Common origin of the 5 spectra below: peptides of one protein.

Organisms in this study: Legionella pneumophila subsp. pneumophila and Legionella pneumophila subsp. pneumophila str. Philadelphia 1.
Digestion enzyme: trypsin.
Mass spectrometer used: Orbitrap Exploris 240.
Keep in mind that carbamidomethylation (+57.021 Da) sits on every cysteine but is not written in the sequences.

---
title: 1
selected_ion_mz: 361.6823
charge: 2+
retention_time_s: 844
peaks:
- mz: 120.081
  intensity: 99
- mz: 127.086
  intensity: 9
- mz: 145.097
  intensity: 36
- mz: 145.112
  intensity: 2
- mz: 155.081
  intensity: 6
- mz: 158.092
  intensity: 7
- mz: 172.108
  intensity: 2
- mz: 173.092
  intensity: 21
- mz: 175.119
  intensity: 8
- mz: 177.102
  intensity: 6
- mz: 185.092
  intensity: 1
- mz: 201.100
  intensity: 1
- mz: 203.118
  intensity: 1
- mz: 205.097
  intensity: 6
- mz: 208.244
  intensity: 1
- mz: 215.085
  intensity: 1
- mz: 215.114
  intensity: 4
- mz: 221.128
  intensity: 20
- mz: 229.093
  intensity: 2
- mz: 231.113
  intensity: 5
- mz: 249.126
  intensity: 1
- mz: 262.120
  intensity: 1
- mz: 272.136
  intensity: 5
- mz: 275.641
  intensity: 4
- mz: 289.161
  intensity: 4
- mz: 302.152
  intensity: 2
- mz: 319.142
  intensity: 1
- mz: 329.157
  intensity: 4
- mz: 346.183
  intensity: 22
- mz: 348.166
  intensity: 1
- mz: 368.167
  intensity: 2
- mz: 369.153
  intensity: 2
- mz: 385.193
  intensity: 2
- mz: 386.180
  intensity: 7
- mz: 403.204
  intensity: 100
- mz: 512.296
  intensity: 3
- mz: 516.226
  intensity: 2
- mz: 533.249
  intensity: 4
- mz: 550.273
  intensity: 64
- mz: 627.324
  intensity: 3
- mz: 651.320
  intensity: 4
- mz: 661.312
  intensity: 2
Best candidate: ATFGGGGR
Assignment confidence: high, 99%
Competing matches: none close
What each peak is: y1+ +R at 175.119, y3+ +GG at 289.161, y4+ +G at 346.183, y5+ +G at 403.204, y6+ +F at 550.273, y6++ at 275.641, y7+ +T at 651.320, b2+ +AT at 173.092, y1-NH3+ at 158.092, y2-NH3+ at 215.114, y3-NH3+ at 272.136, y4-NH3+ at 329.157, y5-NH3+ at 386.180, y6-NH3+ at 533.249, b2-H2O+ at 155.081, b3-H2O+ at 302.152, a2+ at 145.097, int(FG-CO) at 177.102, int(FG) at 205.097, int(GGGG) at 229.093, int(FGG) at 262.120, int(FGGG) at 319.142, imm F at 120.081

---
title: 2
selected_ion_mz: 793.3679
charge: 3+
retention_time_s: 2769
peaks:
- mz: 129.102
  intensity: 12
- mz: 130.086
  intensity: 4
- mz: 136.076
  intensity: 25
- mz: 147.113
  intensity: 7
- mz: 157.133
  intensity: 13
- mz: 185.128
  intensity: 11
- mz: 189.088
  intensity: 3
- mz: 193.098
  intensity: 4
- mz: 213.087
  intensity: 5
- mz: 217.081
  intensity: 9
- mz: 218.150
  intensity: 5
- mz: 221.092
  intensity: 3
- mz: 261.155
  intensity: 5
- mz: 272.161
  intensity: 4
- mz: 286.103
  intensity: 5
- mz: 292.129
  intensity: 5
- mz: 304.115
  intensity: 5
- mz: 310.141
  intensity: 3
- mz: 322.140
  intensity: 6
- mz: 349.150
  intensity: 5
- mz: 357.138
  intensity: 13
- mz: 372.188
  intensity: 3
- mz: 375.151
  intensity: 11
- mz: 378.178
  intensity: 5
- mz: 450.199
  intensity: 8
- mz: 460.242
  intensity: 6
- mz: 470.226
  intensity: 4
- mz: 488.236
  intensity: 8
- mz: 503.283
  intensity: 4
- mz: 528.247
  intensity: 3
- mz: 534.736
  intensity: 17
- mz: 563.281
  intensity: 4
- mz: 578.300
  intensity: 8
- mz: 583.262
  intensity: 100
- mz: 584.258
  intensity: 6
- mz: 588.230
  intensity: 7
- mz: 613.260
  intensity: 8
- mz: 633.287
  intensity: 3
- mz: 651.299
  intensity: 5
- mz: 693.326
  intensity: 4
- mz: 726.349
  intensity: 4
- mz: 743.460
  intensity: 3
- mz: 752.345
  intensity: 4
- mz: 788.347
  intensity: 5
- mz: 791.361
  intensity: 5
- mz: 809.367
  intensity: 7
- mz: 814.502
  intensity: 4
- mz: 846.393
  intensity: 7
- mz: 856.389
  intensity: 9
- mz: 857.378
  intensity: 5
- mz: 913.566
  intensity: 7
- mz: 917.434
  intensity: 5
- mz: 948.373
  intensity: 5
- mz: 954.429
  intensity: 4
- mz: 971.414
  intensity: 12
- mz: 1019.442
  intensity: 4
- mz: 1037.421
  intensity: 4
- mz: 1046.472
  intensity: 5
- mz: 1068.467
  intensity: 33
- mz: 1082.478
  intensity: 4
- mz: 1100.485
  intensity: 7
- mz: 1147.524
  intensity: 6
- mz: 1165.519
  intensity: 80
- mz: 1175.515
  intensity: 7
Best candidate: TDSAIYTGYQIPPDYDSLCAK
Assignment confidence: high, 99%
Competing matches: none close
What each peak is: y1+ +K at 147.113, y2+ +A at 218.150, y3+ +C at 378.178, y5+ +SL at 578.300, y6+ +D at 693.326, y7+ +Y at 856.389, y8+ +D at 971.414, y9+ +P at 1068.467, y9++ at 534.736, y10+ +P at 1165.519, y10++ at 583.262, b2+ +TD at 217.081, b3+ +S at 304.115, b4+ +A at 375.151, b5+ +I at 488.236, b6+ +Y at 651.299, b7+ +T at 752.345, b8+ +G at 809.367, b10+ +YQ at 1100.485, y1-H2O+ at 129.102, y1-NH3+ at 130.086, b3-H2O+ at 286.103, b4-H2O+ at 357.138, b5-H2O+ at 470.226, b6-H2O+ at 633.287, b8-H2O+ at 791.361, b10-H2O+ at 1082.478, a2+ at 189.088, a5+ at 460.242, int(AI-CO) at 157.133, int(AI) at 185.128, int(GY-CO) at 193.098, int(PD) at 213.087, int(GY) at 221.092, int(SAI) at 272.161, int(YQ) at 292.129, int(PPD) at 310.141, int(YTG) at 322.140, int(GYQ) at 349.150, int(TGYQ) at 450.199, int(PPDYD) at 588.230, imm Y at 136.076

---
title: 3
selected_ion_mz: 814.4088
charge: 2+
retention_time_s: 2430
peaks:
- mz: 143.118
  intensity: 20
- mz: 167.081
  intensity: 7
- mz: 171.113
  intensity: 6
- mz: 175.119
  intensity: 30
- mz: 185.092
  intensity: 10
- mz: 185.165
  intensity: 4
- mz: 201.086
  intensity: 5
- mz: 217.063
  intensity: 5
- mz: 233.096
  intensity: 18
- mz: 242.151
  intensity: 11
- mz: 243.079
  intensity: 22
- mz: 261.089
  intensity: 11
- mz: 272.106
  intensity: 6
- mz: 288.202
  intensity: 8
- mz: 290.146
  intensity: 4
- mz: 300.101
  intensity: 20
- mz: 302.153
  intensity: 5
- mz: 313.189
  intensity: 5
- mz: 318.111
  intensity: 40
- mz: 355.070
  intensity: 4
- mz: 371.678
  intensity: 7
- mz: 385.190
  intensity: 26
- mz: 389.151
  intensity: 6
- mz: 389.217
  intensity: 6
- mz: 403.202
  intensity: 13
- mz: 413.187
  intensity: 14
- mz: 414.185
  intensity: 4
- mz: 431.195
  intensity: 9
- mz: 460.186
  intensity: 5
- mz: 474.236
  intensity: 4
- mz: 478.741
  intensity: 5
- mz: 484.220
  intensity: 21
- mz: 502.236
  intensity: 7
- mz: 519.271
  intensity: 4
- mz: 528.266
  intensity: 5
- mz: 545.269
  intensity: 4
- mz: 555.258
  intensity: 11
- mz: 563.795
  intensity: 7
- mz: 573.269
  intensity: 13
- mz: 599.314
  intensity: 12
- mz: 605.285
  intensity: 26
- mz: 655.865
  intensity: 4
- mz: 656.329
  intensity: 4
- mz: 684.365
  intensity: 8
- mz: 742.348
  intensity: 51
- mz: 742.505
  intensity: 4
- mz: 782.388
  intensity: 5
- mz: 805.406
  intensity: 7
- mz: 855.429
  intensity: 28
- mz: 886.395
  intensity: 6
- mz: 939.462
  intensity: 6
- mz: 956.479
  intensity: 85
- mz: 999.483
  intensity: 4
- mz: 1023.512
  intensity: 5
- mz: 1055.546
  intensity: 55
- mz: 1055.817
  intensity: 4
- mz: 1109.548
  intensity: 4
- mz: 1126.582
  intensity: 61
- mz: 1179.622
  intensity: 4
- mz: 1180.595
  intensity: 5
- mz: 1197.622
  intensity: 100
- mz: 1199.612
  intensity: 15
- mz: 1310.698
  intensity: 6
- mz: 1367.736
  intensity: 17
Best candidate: EMGIAAVTIHSEVDR
Assignment confidence: high, 99%
Competing matches: none close
What each peak is: y1+ +R at 175.119, y2+ +D at 290.146, y3+ +V at 389.217, y5+ +SE at 605.285, y6+ +H at 742.348, y7+ +I at 855.429, y8+ +T at 956.479, y8++ at 478.741, y9+ +V at 1055.546, y10+ +A at 1126.582, y10++ at 563.795, y11+ +A at 1197.622, y11++ at 599.314, y12+ +I at 1310.698, y13+ +G at 1367.736, y13++ at 684.365, b2+ +EM at 261.089, b3+ +G at 318.111, b4+ +I at 431.195, b5+ +A at 502.236, b6+ +A at 573.269, y8-NH3+ at 939.462, y9-H2O++ at 519.271, y10-NH3+ at 1109.548, y11-H2O+ at 1179.622, y11-NH3+ at 1180.595, b2-H2O+ at 243.079, b3-H2O+ at 300.101, b4-H2O+ at 413.187, b5-H2O+ at 484.220, b6-H2O+ at 555.258, a2+ at 233.096, a4+ at 403.202, a5+ at 474.236, p-H2O++ at 805.406, int(GI-CO) at 143.118, int(GI) at 171.113, int(GIA) at 242.151, int(MGI) at 302.153, int(GIAA) at 313.189

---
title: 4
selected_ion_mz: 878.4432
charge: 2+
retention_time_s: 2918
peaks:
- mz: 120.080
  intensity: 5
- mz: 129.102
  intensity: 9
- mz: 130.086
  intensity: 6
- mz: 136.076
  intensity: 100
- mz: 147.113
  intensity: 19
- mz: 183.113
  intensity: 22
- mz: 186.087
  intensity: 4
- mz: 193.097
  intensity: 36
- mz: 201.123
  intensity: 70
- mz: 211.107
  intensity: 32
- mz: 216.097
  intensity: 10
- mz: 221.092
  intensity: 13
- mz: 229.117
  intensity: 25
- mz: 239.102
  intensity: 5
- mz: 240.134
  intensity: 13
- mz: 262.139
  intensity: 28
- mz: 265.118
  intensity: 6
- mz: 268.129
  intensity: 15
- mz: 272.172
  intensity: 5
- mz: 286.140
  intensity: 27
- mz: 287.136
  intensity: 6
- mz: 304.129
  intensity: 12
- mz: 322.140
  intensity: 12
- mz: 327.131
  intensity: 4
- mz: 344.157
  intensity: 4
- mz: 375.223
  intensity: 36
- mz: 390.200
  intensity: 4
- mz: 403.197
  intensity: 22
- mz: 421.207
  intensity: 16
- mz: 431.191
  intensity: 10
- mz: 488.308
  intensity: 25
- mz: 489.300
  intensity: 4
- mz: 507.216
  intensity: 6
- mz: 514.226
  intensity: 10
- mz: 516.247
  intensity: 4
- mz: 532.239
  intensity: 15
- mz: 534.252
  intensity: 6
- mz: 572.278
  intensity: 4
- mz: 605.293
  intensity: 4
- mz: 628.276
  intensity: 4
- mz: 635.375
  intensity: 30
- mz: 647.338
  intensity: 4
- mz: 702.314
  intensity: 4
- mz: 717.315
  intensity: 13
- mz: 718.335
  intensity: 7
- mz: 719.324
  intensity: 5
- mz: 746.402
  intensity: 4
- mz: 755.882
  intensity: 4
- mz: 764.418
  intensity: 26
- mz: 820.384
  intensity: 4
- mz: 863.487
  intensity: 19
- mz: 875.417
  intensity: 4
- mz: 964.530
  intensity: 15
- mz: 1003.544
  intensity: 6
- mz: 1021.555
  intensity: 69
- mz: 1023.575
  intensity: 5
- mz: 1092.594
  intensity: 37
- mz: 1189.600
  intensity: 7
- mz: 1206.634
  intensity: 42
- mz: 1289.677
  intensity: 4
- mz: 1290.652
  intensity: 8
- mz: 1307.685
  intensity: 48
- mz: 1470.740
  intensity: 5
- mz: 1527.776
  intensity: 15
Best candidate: EVGYTNAGTVEFILDK
Assignment confidence: high, 99%
Competing matches: none close
What each peak is: y1+ +K at 147.113, y2+ +D at 262.139, y3+ +L at 375.223, y4+ +I at 488.308, y5+ +F at 635.375, y6+ +E at 764.418, y7+ +V at 863.487, y8+ +T at 964.530, y9+ +G at 1021.555, y10+ +A at 1092.594, y11+ +N at 1206.634, y12+ +T at 1307.685, y13+ +Y at 1470.740, y14+ +G at 1527.776, b2+ +EV at 229.117, b3+ +G at 286.140, y1-H2O+ at 129.102, y1-NH3+ at 130.086, y6-H2O+ at 746.402, y9-H2O+ at 1003.544, y11-NH3+ at 1189.600, y12-H2O+ at 1289.677, y12-NH3+ at 1290.652, b2-H2O+ at 211.107, b3-H2O+ at 268.129, b4-H2O+ at 431.191, b5-H2O+ at 532.239, b7-H2O+ at 717.315, a2+ at 201.123, int(NA) at 186.087, int(GY-CO) at 193.097, int(TN) at 216.097, int(GY) at 221.092, int(YT) at 265.118, int(TNA) at 287.136, int(GYT-H2O) at 304.129, int(GYT) at 322.140, int(TNAG) at 344.157, int(EFI) at 390.200, int(VGYT) at 421.207, imm F at 120.080, imm Y at 136.076

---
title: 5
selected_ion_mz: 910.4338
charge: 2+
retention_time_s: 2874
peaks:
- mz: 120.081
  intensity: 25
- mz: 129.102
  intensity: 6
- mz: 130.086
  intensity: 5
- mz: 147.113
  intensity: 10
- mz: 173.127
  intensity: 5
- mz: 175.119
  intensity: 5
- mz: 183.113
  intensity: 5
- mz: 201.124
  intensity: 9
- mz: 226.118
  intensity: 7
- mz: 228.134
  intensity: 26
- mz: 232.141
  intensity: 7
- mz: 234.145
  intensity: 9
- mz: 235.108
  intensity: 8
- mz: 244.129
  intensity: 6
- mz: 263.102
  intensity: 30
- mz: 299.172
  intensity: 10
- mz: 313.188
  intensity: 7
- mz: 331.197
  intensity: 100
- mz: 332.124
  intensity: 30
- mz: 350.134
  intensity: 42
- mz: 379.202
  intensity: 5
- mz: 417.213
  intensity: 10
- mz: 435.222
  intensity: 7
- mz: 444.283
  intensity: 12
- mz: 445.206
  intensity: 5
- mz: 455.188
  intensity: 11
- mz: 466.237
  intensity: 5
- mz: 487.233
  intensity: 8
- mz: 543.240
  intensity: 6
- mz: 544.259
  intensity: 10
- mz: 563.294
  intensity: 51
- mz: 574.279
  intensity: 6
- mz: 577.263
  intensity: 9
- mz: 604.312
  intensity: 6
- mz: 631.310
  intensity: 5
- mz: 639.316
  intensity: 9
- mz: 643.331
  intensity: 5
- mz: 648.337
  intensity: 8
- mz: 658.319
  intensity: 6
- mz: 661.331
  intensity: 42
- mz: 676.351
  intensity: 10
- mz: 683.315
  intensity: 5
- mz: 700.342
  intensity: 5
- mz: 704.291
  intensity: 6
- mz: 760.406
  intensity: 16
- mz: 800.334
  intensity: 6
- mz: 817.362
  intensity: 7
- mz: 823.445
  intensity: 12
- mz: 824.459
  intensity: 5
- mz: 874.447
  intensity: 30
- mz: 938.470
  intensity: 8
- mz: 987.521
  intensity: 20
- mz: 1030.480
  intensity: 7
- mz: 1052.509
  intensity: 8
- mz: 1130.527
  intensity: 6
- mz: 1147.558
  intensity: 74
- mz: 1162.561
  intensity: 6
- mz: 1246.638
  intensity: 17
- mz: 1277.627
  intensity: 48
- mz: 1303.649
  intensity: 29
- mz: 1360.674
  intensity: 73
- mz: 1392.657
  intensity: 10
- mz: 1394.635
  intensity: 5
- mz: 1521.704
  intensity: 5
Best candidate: INAEDPQNDFLPSFGR
Assignment confidence: high, 99%
Competing matches: none close
What each peak is: y1+ +R at 175.119, y2+ +G at 232.141, y4+ +SF at 466.237, y5+ +P at 563.294, y7+ +FL at 823.445, y8+ +D at 938.470, y9+ +N at 1052.509, y11+ +PQ at 1277.627, y11++ at 639.316, y12+ +D at 1392.657, y13+ +E at 1521.704, b2+ +IN at 228.134, b3+ +A at 299.172, b5+ +ED at 543.240, y10-H2O+ at 1162.561, int(DPQN) at 455.188, imm F at 120.081

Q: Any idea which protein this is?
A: Biotin carboxylase (lpg2664, Q5ZS55, Legionella pneumophila).

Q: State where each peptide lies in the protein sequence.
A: EMGIAAVTIHSEVDR (23-37), ATFGGGGR (158-165), EVGYTNAGTVEFILDK (264-279), INAEDPQNDFLPSFGR (338-353), TDSAIYTGYQIPPDYDSLCAK (367-387).

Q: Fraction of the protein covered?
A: Coverage 16% (76/471 residues).